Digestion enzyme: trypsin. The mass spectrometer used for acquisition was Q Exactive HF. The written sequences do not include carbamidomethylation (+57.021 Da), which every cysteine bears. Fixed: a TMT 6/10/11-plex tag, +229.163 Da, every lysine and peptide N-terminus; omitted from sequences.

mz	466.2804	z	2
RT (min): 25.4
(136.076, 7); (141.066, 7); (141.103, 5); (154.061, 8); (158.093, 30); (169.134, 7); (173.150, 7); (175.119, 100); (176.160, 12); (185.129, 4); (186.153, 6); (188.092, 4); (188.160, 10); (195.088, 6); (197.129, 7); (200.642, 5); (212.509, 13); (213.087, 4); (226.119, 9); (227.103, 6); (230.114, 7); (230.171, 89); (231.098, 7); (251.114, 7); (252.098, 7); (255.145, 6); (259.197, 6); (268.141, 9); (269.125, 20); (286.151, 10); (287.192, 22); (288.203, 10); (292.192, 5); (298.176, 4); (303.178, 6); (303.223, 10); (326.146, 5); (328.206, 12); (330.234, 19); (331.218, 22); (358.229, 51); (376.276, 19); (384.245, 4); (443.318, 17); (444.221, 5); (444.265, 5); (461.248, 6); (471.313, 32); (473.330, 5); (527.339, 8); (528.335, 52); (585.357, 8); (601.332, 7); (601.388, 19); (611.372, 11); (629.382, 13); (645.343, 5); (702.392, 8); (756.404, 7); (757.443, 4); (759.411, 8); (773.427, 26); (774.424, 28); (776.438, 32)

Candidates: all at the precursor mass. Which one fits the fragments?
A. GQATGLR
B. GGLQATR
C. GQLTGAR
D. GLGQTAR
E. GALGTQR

E (GALGTQR).

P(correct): 98%
Marked peaks: {"158.09": "y1-NH3", "175.12": "y1", "185.13": "AL internal", "230.11": "TQ internal", "230.17": "tag ion", "259.20": "a1", "286.15": "y2-NH3", "287.19": "b1", "303.18": "y2", "330.23": "a2", "358.23": "b2", "443.32": "a3", "444.22": "y4-NH3", "461.25": "y4", "471.31": "b3", "528.34": "b4", "601.39": "a5", "611.37": "b5-H2O", "629.38": "b5", "757.44": "b6"}